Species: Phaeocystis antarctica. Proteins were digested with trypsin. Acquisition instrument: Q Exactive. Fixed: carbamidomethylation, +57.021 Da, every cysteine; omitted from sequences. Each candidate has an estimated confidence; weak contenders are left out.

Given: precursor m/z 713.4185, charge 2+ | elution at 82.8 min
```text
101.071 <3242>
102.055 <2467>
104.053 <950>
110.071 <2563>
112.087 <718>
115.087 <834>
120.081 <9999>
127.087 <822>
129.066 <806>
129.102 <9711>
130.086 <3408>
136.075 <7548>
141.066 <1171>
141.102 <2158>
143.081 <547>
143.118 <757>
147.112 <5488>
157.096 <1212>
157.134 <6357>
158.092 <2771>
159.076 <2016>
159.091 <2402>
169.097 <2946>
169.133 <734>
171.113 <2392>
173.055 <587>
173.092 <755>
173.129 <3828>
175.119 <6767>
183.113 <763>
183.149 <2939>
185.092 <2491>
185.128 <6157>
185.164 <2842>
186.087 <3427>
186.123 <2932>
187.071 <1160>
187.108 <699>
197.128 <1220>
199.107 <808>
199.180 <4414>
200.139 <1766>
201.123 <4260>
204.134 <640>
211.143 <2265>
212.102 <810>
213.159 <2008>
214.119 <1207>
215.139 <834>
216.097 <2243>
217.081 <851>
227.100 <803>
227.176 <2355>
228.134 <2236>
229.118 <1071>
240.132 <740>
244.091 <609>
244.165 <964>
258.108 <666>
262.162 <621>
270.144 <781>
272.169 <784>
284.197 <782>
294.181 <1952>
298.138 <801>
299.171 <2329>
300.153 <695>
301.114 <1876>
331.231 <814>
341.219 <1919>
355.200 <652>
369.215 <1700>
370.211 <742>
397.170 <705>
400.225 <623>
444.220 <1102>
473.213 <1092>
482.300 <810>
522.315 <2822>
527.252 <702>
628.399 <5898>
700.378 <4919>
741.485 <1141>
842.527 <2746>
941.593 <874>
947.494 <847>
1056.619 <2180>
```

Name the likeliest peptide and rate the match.
  ALNADVTLPSLAIK (0.99)

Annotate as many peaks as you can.
129.10 -> y1-H2O | 157.13 -> a2 | 185.13 -> b2 | 628.40 -> y6 | 147.11 -> y1 | 130.09 -> y1-NH3 | 842.53 -> y8 | 299.17 -> b3 | 1056.62 -> y10 | 301.11 -> int NAD | 369.22 -> int PSLA | 741.49 -> y7 | 941.59 -> y9 | 331.23 -> y3 | 370.21 -> b4

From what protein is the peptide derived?
PBP domain-containing protein (PANT1444_LOCUS19991, A0A7S0I362), residues 118 to 131.

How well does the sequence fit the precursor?
A theoretical m/z of 713.4192 puts the error at -1.0 ppm.

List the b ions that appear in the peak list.
b2, b3 and b4.